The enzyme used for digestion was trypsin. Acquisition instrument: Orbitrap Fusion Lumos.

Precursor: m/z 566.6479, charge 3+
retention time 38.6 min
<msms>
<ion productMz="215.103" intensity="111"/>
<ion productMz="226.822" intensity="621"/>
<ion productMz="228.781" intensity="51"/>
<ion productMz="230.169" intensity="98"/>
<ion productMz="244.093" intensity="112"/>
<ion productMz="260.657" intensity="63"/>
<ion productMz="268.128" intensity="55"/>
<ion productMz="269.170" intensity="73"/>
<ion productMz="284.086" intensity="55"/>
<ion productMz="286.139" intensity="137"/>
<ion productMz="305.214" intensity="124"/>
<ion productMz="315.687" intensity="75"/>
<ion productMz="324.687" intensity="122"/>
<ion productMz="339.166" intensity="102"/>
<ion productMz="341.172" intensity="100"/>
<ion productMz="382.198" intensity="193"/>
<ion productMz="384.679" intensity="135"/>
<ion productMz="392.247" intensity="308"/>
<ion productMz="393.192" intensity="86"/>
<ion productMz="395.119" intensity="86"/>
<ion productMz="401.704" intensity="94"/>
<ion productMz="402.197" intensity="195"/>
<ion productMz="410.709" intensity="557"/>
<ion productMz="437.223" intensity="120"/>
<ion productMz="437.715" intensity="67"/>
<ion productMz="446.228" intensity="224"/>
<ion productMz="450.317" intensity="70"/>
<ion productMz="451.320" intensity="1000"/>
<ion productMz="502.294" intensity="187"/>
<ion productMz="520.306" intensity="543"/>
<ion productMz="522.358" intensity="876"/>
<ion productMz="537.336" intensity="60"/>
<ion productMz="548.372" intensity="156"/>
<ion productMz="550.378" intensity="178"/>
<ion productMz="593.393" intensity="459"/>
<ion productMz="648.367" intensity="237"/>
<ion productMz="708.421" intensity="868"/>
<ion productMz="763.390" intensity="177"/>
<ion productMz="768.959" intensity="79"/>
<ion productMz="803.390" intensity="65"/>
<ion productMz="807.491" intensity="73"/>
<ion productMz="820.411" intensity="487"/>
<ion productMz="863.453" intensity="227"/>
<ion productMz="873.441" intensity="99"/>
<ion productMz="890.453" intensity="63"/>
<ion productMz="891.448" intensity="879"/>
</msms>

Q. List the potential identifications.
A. (+304.21)-SQQN(+0.98)GAVDAAK(+304.21) (0.99)

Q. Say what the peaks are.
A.
451.320	y1
522.358	y2
593.393	y3
708.421	y4
807.491	y5
392.247	b1
520.306	b2
648.367	b3
763.390	b4
820.411	b5
891.448	b6
502.294	b2-18
803.390	b5-17
873.441	b6-18
863.453	a6
215.103	int. VD
244.093	int. QN(+0.98)
286.139	int. AVD
305.214	cleaved tag

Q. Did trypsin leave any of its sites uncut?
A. No missed sites.